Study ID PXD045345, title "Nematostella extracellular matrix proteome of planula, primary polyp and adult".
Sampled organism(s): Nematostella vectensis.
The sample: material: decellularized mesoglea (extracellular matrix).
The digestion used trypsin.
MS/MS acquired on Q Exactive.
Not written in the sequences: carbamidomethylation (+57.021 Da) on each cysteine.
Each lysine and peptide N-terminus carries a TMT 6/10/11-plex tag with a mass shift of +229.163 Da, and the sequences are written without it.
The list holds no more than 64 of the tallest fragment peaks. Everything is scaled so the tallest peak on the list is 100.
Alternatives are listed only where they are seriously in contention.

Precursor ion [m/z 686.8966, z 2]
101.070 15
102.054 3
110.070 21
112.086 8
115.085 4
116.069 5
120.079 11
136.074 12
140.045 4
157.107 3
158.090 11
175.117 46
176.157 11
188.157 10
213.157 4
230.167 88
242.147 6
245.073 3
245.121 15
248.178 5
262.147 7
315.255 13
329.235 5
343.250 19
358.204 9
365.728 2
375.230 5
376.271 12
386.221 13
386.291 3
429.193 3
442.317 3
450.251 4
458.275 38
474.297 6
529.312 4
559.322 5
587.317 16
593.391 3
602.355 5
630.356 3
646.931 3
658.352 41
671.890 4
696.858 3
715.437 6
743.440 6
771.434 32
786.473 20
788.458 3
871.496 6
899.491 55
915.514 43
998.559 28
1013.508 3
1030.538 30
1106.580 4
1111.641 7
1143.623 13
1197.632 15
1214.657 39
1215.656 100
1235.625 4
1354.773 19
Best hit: LDEALQVLSR
How sure: firm
Could also be: none close
Mods: only the fixed ones; Monoisotopic mass: 1371.7925 Da; Mass error: -10.1 ppm; Matched intensity: 64%; Bonds covered: 9 of 9; Protein match: Major facilitator superfamily (MFS) profile domain-containing protein (NEMVEDRAFT_v1g138108, A7SYM3); Location: 158-167; Organism: Nematostella vectensis; Order taken from the database: none
Explained peaks: 101.070 imm. Q, 102.054 imm. E, 112.086 imm. R-NH3, 157.107 y_1-H2O+, 158.090 y_1-NH3+, 175.117 y_1+, 213.157 internal VL, 230.167 cleaved tag, 242.147 internal LQ, 245.073 internal DE, 245.121 y_2-NH3+, 262.147 y_2+, 315.255 a_1+, 343.250 b_1+, 358.204 y_3-NH3+, 375.230 y_3+, 429.193 internal DEAL, 458.275 b_2+, 474.297 y_4+, 559.322 a_3+, 587.317 b_3+, 602.355 y_5+, 630.356 a_4+, 658.352 b_4+, 715.437 y_6+, 743.440 a_5+, 771.434 b_5+, 786.473 y_7+, 871.496 a_6+, 899.491 b_6+, 915.514 y_8+, 998.559 b_7+, 1013.508 y_9-NH3+, 1030.538 y_9+, 1111.641 b_8+